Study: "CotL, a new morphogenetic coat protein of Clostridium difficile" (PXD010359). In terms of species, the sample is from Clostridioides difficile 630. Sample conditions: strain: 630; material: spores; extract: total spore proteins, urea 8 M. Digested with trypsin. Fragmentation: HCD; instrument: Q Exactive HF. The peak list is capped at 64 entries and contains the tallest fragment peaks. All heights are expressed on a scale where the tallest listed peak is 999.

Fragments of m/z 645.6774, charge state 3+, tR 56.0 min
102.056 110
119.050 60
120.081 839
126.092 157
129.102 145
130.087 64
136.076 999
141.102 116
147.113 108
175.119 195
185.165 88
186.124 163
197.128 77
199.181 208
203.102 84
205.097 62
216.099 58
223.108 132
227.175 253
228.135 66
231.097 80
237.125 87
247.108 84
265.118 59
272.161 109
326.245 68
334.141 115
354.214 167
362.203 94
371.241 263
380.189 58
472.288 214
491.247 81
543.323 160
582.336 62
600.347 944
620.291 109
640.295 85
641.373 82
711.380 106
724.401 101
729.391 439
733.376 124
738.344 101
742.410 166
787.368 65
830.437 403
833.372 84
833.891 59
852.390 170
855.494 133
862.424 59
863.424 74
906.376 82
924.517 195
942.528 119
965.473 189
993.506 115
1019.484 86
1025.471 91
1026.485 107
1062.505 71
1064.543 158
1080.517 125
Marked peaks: y1 at 175.12, y3 at 371.24, y3^2 at 186.12, y4 at 472.29, y5 at 543.32, y6 at 600.35, y7 at 729.39, y8 at 830.44, y9 at 993.51, b6 at 742.41, b7 at 855.49, b8 at 942.53, y3-NH3 at 354.21, y4-NH3^2 at 228.14, y6-H2O at 582.34, y7-H2O at 711.38, b6-H2O at 724.40, b8-H2O at 924.52, internal-PV at 197.13, internal-TE-CO at 203.10, internal-TE at 231.10, internal-YT-CO at 237.13, internal-YT-H2O at 247.11, internal-YT at 265.12, imm. E at 102.06, imm. Y at 136.08
Match: K[+57.0215]VQIDTLSYTEGATPVR
Match probability: 30%
Also possible: [+57.0215]-KVQIDTLSYTEGATPVR (15%); KVQID[+57.0215]TLSYTEGATPVR (10%); anything else (45%)
These differ only in where the modification sits.
Observed mass: 1934.010 Da